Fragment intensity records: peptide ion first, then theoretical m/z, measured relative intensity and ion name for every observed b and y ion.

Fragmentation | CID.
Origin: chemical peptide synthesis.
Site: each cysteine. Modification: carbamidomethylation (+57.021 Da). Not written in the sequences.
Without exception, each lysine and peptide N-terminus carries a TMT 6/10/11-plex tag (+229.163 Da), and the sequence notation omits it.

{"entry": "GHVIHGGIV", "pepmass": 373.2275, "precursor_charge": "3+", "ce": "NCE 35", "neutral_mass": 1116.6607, "mzs": [500.798, 444.256, 118.086, 387.235, 424.251, 347.716, 415.745, 595.356, 636.403, 212.629, 231.170], "intensities": [1.00, 0.27, 0.07, 0.05, 0.03, 0.02, 0.02, 0.02, 0.02, 0.01, 0.01], "ann": ["b8++", "b7++", "y1", "b5++", "b2", "y7++", "b6++", "y6", "b4", "b2++", "y2"]}

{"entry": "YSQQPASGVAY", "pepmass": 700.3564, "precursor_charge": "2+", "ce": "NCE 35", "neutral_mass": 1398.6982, "mzs": [736.383, 664.330, 1147.594, 991.505, 496.240, 904.473, 1048.526, 253.118, 608.324, 393.234, 409.208, 1007.479, 792.389, 480.266, 567.277], "intensities": [1.00, 0.54, 0.38, 0.35, 0.27, 0.27, 0.22, 0.16, 0.16, 0.11, 0.11, 0.11, 0.05, 0.03, 0.03], "ann": ["b4", "y7", "b9", "b7", "y5", "b6", "b8", "y2", "b3", "b1", "y4", "y10", "y8", "b2", "y6"]}

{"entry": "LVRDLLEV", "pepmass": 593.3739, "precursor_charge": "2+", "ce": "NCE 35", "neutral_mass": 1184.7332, "mzs": [534.834, 357.229, 470.313, 343.254, 413.771, 939.619, 442.323, 843.493, 713.451, 1068.661, 744.425, 826.535], "intensities": [1.00, 0.51, 0.19, 0.09, 0.09, 0.09, 0.07, 0.07, 0.05, 0.05, 0.02, 0.02], "ann": ["b7++", "b4++", "b6++", "b1", "b5++", "b6", "b2", "y7", "b4", "b7", "y6", "b5"]}